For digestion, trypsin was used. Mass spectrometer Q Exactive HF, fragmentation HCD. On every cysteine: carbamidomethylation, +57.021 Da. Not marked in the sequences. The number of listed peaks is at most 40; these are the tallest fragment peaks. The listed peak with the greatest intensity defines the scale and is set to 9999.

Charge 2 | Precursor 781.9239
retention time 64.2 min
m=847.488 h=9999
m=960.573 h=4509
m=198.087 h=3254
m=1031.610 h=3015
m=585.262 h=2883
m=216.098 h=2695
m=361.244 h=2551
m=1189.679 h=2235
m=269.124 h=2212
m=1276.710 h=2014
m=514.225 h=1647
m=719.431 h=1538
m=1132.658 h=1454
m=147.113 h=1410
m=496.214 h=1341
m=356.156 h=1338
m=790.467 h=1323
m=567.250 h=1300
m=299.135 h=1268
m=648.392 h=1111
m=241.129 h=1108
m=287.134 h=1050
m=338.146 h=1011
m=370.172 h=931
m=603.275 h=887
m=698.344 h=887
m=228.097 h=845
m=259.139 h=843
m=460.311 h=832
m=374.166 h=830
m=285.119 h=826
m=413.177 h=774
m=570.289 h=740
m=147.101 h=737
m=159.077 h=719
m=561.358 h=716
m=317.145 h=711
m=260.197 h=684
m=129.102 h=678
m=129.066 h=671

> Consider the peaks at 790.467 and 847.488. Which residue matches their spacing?
Gap: 57.021 | Match: glycine (G) | Residue mass: 57.021

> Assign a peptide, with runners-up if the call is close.
* AGSASGTAIGAASTVTIK | 99%

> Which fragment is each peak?
y1+ +K = 147.113 | y2+ +I = 260.197 | y3+ +T = 361.244 | y4+ +V = 460.311 | y5+ +T = 561.358 | y6+ +S = 648.392 | y7+ +A = 719.431 | y8+ +A = 790.467 | y9+ +G = 847.488 | y10+ +I = 960.573 | y11+ +A = 1031.610 | y12+ +T = 1132.658 | y13+ +G = 1189.679 | y14+ +S = 1276.710 | b2+ +AG = 129.066 | b3+ +S = 216.098 | b4+ +A = 287.134 | b5+ +S = 374.166 | b8+ +GTA = 603.275 | y1-H2O+ = 129.102 | b3-H2O+ = 198.087 | b4-H2O+ = 269.124 | b5-H2O+ = 356.156 | b6-H2O+ = 413.177 | b7-H2O+ = 514.225 | b8-H2O+ = 585.262 | b9-H2O+ = 698.344 | a4+ = 259.139 | internal SA = 159.077 | internal ASGT = 317.145